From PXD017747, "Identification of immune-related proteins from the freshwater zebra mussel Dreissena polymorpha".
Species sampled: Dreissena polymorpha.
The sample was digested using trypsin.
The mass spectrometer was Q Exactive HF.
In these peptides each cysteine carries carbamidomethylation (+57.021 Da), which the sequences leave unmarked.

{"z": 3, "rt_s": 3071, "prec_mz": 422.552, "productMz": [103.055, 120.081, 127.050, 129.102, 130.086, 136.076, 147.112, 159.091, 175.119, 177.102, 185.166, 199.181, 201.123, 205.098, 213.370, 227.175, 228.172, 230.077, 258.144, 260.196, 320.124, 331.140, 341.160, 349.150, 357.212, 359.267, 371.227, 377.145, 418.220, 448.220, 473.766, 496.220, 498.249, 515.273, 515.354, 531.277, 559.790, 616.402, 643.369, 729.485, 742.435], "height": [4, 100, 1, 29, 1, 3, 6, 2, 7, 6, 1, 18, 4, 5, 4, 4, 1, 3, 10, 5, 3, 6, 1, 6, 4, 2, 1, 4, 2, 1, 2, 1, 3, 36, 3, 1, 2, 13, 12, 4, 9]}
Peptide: FGDGFVKPGWR
Confidence: 99%
Modifications: none
Formula: C61H84N16O14
Calculated mass: 1264.6353 Da
Bonds covered: 9 of 10
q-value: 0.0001
From protein: Uncharacterized protein (DPMN_095519, A0A9D4L7J0)
Protein positions: 334-344
Organism: Dreissena polymorpha
Stretches of unproven order: G9-W10
Fragment matches: 120.081 = imm F, 159.091 = imm W, 175.119 = y_1, 177.102 = a_2, 205.098 = b_2, 228.172 = VK internal, 230.077 = GDG internal, 320.124 = b_3, 341.160 = PGW internal, 349.150 = a_4, 377.145 = b_4, 418.220 = y_3, 473.766 = y_8(2+), 498.249 = y_4-NH3, 515.273 = y_4, 531.277 = y_9(2+), 559.790 = y_10(2+), 643.369 = y_5, 742.435 = y_6